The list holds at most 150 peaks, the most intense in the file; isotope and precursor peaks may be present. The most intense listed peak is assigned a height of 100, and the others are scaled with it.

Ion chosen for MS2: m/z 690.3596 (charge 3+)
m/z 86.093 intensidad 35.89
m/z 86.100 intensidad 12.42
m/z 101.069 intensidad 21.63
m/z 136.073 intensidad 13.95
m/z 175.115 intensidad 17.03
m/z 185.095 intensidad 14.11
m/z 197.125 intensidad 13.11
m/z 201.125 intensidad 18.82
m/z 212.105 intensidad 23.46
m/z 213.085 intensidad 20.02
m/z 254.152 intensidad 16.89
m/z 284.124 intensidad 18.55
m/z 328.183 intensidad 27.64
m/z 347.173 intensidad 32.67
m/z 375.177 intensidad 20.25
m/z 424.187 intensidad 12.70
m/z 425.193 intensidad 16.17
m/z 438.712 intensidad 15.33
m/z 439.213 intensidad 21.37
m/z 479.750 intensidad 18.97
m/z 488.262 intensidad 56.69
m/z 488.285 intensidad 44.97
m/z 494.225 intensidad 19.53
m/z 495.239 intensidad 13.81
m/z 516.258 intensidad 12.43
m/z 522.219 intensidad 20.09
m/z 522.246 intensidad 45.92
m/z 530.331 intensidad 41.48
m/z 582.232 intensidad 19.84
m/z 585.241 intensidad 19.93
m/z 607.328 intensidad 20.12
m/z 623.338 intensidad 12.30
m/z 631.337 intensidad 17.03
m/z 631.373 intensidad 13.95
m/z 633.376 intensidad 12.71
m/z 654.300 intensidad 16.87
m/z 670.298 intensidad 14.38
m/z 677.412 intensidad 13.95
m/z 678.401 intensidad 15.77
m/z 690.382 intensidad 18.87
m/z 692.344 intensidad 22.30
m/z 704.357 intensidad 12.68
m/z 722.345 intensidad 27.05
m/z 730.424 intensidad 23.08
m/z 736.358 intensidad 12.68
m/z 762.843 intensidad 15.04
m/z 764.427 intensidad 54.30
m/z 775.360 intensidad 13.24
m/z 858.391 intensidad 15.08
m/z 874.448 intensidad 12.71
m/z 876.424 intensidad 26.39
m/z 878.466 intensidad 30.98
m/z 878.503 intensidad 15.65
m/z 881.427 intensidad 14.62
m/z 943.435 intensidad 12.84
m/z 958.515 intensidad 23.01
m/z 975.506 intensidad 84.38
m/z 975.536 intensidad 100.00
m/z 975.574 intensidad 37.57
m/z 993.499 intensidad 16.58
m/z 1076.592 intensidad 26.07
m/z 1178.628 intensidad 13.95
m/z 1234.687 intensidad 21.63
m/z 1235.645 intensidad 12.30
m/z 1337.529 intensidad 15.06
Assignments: 530.331 = y4, 677.412 = y5 +F, 764.427 = y6 +S, 878.466 = y7 +N, 975.536 = y8 +P, 488.262 = y8^2+, 1076.592 = y9 +T, 201.125 = b2 +LS, 722.345 = b7, 993.499 = b10 +IGT, 958.515 = y8-NH3, 479.750 = y8-NH3^2+, 874.448 = b9-H2O, 975.506 = b10-H2O, 212.105 = internal PGG, 136.073 = imm(Y)
Best match: LSPGGYFIGTTPNSFELIR, probability 90%
Monoisotopic mass: 2068.0629 Da
Precursor mass error: -2.9 ppm
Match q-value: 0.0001
Protein match: mRNA cap guanine-N(7) methyltransferase (RNMT, O43148)
Location: 308-326

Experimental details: The sample comes from Homo sapiens. Sample details: material: induced pluripotent stem cells; strain: 32R1-P32. The peptides result from digestion with trypsin. The spectra were recorded on TripleTOF 5600.